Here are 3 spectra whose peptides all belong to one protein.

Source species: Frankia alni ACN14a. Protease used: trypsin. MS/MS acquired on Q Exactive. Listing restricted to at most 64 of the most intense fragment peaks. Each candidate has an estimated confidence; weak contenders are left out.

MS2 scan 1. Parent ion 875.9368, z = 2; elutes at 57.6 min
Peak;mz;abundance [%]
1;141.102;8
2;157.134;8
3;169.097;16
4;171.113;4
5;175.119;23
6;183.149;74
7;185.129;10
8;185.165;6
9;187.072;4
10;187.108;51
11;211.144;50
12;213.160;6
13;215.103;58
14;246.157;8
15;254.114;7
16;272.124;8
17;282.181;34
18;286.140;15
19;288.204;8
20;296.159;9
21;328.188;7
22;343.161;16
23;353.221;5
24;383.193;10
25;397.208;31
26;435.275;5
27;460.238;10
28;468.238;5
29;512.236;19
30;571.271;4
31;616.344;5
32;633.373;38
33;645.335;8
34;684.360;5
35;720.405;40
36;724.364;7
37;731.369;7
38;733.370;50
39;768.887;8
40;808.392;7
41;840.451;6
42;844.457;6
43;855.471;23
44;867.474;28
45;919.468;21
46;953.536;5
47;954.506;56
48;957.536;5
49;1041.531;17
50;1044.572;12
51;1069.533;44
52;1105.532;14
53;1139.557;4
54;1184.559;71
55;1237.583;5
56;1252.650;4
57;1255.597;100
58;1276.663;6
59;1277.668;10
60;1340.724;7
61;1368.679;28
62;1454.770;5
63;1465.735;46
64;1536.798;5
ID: DVAPLADDSFSPTFLR
Confidence: 99%
Other possibilities: n/a
Peak assignments: 141.102 is internal-AP-CO, 157.134 is internal-LA-CO, 169.097 is internal-AP, 171.113 is internal-VA, 175.119 is y1, 183.149 is internal-PL-CO, 185.129 is internal-LA, 187.072 is internal-AD, 187.108 is a2, 211.144 is internal-PL, 215.103 is b2, 282.181 is internal-APL, 286.140 is b3, 288.204 is y2, 353.221 is internal-APLA, 383.193 is b4, 397.208 is internal-PLAD, 435.275 is y3, 512.236 is internal-PLADD, 616.344 is y5-NH3, 633.373 is y5, 720.405 is y6, 724.364 is y13-H2O^2+, 733.370 is y13^2+, 768.887 is y14^2+, 867.474 is y7, 954.506 is y8, 1069.533 is y9, 1184.559 is y10, 1237.583 is y11-H2O, 1255.597 is y11, 1368.679 is y12, 1465.735 is y13

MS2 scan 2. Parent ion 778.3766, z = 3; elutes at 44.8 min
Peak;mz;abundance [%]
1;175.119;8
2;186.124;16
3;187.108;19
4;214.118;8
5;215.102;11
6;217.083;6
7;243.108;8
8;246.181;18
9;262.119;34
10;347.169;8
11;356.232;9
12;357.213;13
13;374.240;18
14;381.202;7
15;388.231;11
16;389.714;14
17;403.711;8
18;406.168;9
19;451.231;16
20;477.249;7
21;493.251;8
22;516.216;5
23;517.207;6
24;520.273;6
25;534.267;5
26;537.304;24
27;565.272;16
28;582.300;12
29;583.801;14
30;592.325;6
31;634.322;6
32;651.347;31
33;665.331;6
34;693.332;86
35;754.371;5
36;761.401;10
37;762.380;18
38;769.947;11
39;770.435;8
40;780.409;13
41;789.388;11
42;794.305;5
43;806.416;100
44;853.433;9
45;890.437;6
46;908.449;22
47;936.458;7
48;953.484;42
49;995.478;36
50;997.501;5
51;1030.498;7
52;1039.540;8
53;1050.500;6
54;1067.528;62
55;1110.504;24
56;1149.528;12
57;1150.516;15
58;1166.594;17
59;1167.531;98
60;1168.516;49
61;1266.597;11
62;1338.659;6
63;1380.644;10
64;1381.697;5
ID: DVVHNQIFNVGDSEQNYQVK
Confidence: 99%
Other possibilities: n/a
Peak assignments: 186.124 is internal-NV-CO, 187.108 is a2, 214.118 is internal-NV, 215.102 is b2, 217.083 is internal-SE, 243.108 is internal-NQ, 246.181 is y2, 262.119 is internal-FN, 347.169 is b6^2+, 356.232 is y3-H2O, 357.213 is y3-NH3, 374.240 is y3, 403.711 is b7^2+, 451.231 is b4, 477.249 is b8^2+, 493.251 is internal-HNQI, 520.273 is y4-NH3, 534.267 is b9^2+, 537.304 is y4, 565.272 is b5, 583.801 is b10^2+, 634.322 is y5-NH3, 651.347 is y5, 693.332 is b6, 762.380 is y6-NH3, 789.388 is b7-NH3, 806.416 is b7, 890.437 is y7-H2O, 908.449 is y7, 936.458 is b8-NH3, 953.484 is b8, 995.478 is y8, 1050.500 is b9-NH3, 1067.528 is b9, 1110.504 is y9, 1149.528 is y10-H2O, 1166.594 is b10, 1167.531 is y10, 1266.597 is y11, 1380.644 is y12

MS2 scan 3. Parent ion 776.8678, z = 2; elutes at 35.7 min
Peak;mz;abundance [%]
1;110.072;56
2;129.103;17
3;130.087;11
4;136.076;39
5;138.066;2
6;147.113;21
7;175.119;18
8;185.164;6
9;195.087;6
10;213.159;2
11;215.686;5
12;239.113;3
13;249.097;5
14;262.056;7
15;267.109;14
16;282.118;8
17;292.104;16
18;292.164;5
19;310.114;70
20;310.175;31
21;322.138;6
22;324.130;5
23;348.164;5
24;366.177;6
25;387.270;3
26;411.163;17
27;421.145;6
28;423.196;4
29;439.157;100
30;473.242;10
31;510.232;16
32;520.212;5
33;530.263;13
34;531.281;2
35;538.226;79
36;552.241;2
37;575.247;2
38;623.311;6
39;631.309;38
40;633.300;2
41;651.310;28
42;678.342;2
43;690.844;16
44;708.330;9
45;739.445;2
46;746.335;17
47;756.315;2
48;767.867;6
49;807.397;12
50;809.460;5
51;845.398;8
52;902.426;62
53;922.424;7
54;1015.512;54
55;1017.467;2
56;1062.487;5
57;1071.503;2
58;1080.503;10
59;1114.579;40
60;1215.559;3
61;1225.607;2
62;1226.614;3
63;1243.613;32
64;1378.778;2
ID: DGHEVIGVDTGYYK
Confidence: 99%
Other possibilities: n/a
Peak assignments: 110.072 is imm. H, 129.103 is y1-H2O, 130.087 is y1-NH3, 136.076 is imm. Y, 147.113 is y1, 185.164 is internal-VI-CO, 195.087 is internal-GH, 213.159 is internal-VI, 239.113 is internal-HE-CO, 249.097 is internal-HE-H2O, 267.109 is internal-HE, 282.118 is a3, 292.104 is b3-H2O, 292.164 is y2-H2O, 310.114 is b3, 310.175 is y2, 322.138 is internal-TGY, 324.130 is internal-GHE, 348.164 is internal-HEV-H2O, 366.177 is internal-HEV, 411.163 is a4, 421.145 is b4-H2O, 423.196 is internal-GHEV, 439.157 is b4, 473.242 is y3, 510.232 is a5, 520.212 is b5-H2O, 530.263 is y4, 538.226 is b5, 623.311 is a6, 631.309 is y5, 633.300 is b6-H2O, 651.310 is b6, 690.844 is y12^2+, 708.330 is b7, 746.335 is y6, 767.867 is parent-H2O^2+, 807.397 is b8, 845.398 is y7, 902.426 is y8, 922.424 is b9, 1015.512 is y9, 1062.487 is b11-H2O, 1080.503 is b11, 1114.579 is y10, 1225.607 is y11-H2O, 1226.614 is y11-H2O isotope, 1243.613 is y11

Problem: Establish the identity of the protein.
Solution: Epimerase/dehydratase (FRAAL6256, Q0RCE6).

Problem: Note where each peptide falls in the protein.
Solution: DGHEVIGVDTGYYK (21-34), DVAPLADDSFSPTFLR (148-163), DVVHNQIFNVGDSEQNYQVK (224-243).

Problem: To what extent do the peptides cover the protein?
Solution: Sequence coverage: 50/340 residues, 15%.